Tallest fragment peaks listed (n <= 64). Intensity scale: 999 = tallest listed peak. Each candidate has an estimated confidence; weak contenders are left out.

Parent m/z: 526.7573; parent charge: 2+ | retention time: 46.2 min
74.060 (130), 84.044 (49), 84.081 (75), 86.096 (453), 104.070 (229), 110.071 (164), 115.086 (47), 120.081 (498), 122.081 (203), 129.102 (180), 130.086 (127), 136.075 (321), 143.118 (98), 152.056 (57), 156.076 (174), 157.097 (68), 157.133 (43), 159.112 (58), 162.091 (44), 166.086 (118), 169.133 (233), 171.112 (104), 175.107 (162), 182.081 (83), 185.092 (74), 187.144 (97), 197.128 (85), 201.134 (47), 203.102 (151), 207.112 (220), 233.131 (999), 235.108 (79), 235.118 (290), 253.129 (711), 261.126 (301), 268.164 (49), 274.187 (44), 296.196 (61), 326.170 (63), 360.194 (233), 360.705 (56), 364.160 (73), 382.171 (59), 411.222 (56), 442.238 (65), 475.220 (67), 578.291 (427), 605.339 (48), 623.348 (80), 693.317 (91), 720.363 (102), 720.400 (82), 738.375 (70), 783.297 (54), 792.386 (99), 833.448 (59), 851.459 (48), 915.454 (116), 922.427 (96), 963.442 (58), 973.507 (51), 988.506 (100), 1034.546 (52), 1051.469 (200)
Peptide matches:
* M(+15.99)IVDPVEPH, high
PTMs: oxidation on M1
Explained intensity: 47%
Bonds covered: 6 of 8
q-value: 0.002
Protein: Transcription intermediary factor 1-beta (TRIM28, Q13263)
Location: 378-386
Protein's organism: Homo sapiens
Neutral mass: 1051.500 Da
Order taken from the database: M1-I2, P5-V6
Annotation: 84.044 = immonium E-H2O, 86.096 = immonium L/I, 110.071 = immonium H, 156.076 = y1, 197.128 = b2-CH4SO, 233.131 = a2, 235.118 = y2-H2O, 253.129 = y2, 261.126 = b2, 296.196 = b3-CH4SO, 326.170 = internal PVE, 360.194 = b3, 364.160 = y3-H2O, 382.171 = y3, 411.222 = b4-CH4SO, 475.220 = b4, 578.291 = y5, 693.317 = y6, 792.386 = y7

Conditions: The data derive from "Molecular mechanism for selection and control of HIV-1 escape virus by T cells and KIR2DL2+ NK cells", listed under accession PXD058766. Species listed for the study: Homo sapiens and Human immunodeficiency virus 1. Conditions of this sample: strain: CD4.221-C*12:02; material: B lymphoblastoid cells; treatment: HIV-1 NL4-3 infection; genotype: virus wild type; time: 3 days post infection; extract: HLA class I peptides (W6/32 immunoprecipitation); fraction: even fraction pool. Undigested sample; no protease applied. The peptides were measured on Q Exactive HF.